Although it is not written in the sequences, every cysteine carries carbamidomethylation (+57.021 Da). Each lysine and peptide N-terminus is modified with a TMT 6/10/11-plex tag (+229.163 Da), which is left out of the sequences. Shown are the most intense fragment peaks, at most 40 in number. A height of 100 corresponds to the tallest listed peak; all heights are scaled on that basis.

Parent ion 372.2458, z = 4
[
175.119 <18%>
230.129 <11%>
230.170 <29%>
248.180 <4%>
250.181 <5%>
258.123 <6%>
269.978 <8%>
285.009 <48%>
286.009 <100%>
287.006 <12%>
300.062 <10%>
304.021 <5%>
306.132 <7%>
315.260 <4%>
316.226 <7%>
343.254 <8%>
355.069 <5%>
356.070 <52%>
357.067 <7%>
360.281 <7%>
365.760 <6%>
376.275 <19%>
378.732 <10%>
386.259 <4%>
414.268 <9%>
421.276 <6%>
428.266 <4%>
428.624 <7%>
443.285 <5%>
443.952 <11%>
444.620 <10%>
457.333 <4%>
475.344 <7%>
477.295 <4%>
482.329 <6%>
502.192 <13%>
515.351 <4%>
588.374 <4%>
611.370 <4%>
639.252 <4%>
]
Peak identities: 175.119 (y1), 316.226 (y3 2+), 365.760 (y4 2+), 343.254 (b1), 250.181 (b2 2+), 378.732 (b4 2+), 428.266 (b5 2+), 515.351 (y2-NH3), 421.276 (y5-NH3 2+), 482.329 (b2-NH3), 611.370 (b3-NH3), 315.260 (a1), 230.170 (tag ion)
Best hit: LREQVVKR (prob. 99%)
PTMs: only the fixed ones | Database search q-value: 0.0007 | From protein: Aldo-keto reductase family 1 member B1 (AKR1B1, P15121) | Position in protein: 63-70

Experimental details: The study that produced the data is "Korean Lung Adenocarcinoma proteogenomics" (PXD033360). The biological source of the sample is Homo sapiens. The digest was prepared with trypsin. Acquisition: HCD on Q Exactive.